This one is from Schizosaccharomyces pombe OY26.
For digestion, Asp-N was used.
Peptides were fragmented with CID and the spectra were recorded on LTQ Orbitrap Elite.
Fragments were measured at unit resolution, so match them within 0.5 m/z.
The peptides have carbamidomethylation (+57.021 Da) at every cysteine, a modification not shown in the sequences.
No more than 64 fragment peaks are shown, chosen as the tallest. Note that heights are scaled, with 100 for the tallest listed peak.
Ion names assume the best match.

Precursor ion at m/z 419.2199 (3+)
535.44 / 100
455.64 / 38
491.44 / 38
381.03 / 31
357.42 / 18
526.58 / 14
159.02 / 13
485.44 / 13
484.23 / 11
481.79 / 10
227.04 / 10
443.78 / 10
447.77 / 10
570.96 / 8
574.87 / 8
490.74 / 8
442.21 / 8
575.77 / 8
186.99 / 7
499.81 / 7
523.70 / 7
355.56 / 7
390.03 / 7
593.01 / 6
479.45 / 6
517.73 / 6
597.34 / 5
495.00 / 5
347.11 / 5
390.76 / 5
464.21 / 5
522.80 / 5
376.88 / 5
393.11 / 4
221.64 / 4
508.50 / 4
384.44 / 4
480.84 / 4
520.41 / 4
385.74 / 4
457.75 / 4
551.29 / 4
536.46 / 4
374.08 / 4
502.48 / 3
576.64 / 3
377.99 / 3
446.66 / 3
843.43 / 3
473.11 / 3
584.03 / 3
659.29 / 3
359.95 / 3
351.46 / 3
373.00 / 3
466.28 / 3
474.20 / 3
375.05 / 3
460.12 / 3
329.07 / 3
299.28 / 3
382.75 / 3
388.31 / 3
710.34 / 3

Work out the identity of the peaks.
227.04 y2; 484.23 y4; 597.34 y5; 710.34 y6; 455.64 y8++; 535.44 y9++; 357.42 y9+++; 570.96 y10++; 381.03 y10+++; 186.99 b2; 347.11 b3; 659.29 b6; 329.07 b3-H2O; 159.02 a2; 526.58 y9-H2O++ or y9-NH3++

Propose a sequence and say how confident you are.
DACAKLLEKHA
Assignment confidence: high

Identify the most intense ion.
The ion observed at m/z 535.44 is y9++. It represents the last 9 residues (CAKLLEKHA), charge 2+.

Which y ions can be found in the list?
y2, y4, y5, y6, y8, y9 and y10.

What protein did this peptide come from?
Glutamine synthetase (gln1, Q09179), residues 116 to 126.